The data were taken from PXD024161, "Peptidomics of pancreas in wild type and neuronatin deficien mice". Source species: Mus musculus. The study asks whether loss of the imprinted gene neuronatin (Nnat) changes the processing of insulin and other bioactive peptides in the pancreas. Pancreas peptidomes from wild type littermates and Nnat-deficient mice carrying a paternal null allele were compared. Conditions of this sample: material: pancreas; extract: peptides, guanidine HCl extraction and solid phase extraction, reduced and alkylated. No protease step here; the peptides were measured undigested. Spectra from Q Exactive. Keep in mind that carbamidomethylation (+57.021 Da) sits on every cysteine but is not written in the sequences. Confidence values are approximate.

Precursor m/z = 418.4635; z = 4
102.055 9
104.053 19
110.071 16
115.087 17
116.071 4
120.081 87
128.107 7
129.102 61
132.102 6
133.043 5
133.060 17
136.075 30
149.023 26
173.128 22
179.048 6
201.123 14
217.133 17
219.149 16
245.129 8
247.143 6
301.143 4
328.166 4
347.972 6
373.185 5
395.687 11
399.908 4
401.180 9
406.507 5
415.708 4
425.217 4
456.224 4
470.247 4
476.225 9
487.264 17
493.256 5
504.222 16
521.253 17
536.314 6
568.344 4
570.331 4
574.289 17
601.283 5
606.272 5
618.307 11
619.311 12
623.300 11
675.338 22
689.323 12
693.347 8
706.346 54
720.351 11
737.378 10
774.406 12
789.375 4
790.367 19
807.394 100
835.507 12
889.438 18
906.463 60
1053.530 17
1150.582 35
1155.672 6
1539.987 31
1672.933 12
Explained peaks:
Imm-M: 104.053
Imm-F: 120.081
y1: 133.060
internal VT-CO: 173.128
internal VT: 201.123
internal PF-CO: 217.133
internal FV-CO: 219.149
internal PF: 245.129
internal FV: 247.143
b5-NH3^2+: 301.143
y7-NH3^2+: 395.687
y4-NH3: 487.264
a4: 493.256
b4-NH3: 504.222
b4: 521.253
b5-NH3: 601.283
b5: 618.307
y5: 619.311
y6-NH3: 689.323
y6: 706.346
y7-NH3: 790.367
y7: 807.394
y8-NH3: 889.438
y8: 906.463
y9: 1053.530
y10: 1150.582
Candidate sequences:
  MKFNPFVTSDRSKN, very high
Mods: none
Mass error: +0.2 ppm
Bond coverage: 7 of 13
Taxon: Mus musculus
Order not shown by the fragments: M1-N4, D10-K13